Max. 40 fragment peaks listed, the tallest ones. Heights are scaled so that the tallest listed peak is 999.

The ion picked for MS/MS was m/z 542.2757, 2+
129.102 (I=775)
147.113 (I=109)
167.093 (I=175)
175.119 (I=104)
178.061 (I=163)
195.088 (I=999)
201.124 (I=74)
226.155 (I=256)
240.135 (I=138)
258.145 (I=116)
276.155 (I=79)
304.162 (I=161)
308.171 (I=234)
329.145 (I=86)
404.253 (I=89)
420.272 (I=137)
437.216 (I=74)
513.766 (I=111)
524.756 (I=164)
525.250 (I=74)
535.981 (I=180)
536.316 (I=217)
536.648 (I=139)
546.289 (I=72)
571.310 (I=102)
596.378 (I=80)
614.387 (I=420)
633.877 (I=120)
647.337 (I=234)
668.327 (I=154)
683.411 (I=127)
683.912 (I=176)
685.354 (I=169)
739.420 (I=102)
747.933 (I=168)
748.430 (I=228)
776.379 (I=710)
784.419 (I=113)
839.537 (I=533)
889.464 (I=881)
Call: GHIETIEER, probability 0.95; else GHIETLEER, probability 0.05
I/L variants: identical fragment masses.
Modifications: none
Formula: C45H74N14O17
Precursor mass error: +1.1 ppm
Matched intensity: 42%
Cleavages seen: 7 of 8
Precursor neutral mass: 1082.537 Da
Specificity: one end was not made by the enzyme
Peak labels (best match):
- 175.119: y(1)
- 304.162: y(2)
- 546.289: y(4)
- 647.337: y(5)
- 776.379: y(6)
- 889.464: y(7)
- 513.766: y(8)^2
- 195.088: b(2)
- 308.171: b(3)
- 437.216: b(4)
- 167.093: a(2)

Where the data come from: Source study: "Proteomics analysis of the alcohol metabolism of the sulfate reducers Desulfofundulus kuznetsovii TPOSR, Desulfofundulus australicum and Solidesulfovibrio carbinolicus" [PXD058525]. Label-free proteomics of sulfate-reducing bacteria grown on different alcohols as electron donors, with lactate as a non-alcohol control, to identify the alcohol dehydrogenases and aldehyde oxidoreductases used. Desulfofundulus kuznetsovii TPOSR was grown on methanol, ethanol, propanediols, butanol, pentanol and heptanol, with and without cobalt and vitamin B12. Desulfofundulus australicum and Solidesulfovibrio carbinolicus were grown on methanol, ethanol and lactate, in biological triplicates. Digestion of the proteins employed trypsin. Acquisition details: instrument Orbitrap Exploris 480, fragmentation HCD.